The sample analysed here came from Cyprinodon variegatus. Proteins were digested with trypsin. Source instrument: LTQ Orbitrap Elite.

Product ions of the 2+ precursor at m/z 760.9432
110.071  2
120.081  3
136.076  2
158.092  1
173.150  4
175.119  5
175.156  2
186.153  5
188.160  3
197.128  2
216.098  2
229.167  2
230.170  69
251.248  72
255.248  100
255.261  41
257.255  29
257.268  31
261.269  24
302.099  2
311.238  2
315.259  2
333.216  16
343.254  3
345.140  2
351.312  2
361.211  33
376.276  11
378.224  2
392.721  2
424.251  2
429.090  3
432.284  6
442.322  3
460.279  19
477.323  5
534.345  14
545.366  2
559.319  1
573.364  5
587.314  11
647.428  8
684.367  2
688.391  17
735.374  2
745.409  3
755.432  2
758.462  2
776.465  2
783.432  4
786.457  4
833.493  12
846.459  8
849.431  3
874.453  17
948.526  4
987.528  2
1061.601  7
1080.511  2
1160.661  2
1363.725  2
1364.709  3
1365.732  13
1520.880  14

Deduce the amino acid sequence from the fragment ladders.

Taking the precursor at m/z 760.9432 with its charge of 2+, we get a neutral mass of 1519.872 Da.

The y ladder begins at 19.018 (water plus a proton) and is read from the C-terminus:
y1 376.276: +357.258 = K(+229.16)
y2 477.323: +101.047 = T
y3 534.345: +57.022 = G
y4 647.428: +113.083 = L/I
y5 776.465: +129.037 = E
y6 833.493: +57.028 = G
y7 948.526: +115.033 = D
y8 1061.601: +113.075 = L/I
y9 1160.661: +99.060 = V
Gap from the last y ion to MH+: 360.22 = M with the terminal +229.16

The b series is read from the N-terminus and starts from a proton (1.007):
b1 361.211: +360.204 = M with the terminal +229.16
b2 460.279: +99.068 = V
b3 573.364: +113.085 = L/I
b4 688.391: +115.027 = D
b5 745.409: +57.018 = G
b6 874.453: +129.044 = E
b7 987.528: +113.075 = L/I
Difference between MH+ less water and the last b ion: 515.34 = a gap, not read here

This spectrum was matched to [TMT6plex]-MVLDGEIGTK[TMT6plex], which has a computed mass of 1519.869 Da. The masses do not tell L from I, so that choice is not read from the ladders.

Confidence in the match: firm
Annotation:
| m/z | ion |
|---|---|
| 230.17 | intact tag |
| 302.10 | internal DGE |
| 333.22 | a1+ |
| 361.21 | b1+ |
| 376.28 | y1+ |
| 432.28 | a2+ |
| 460.28 | b2+ |
| 477.32 | y2+ |
| 534.35 | y3+ |
| 545.37 | a3+ |
| 573.36 | b3+ |
| 647.43 | y4+ |
| 688.39 | b4+ |
| 745.41 | b5+ |
| 758.46 | y5-H2O+ |
| 776.47 | y5+ |
| 833.49 | y6+ |
| 846.46 | a6+ |
| 874.45 | b6+ |
| 948.53 | y7+ |
| 987.53 | b7+ |
| 1061.60 | y8+ |
| 1160.66 | y9+ |
| 1520.88 | parent+ |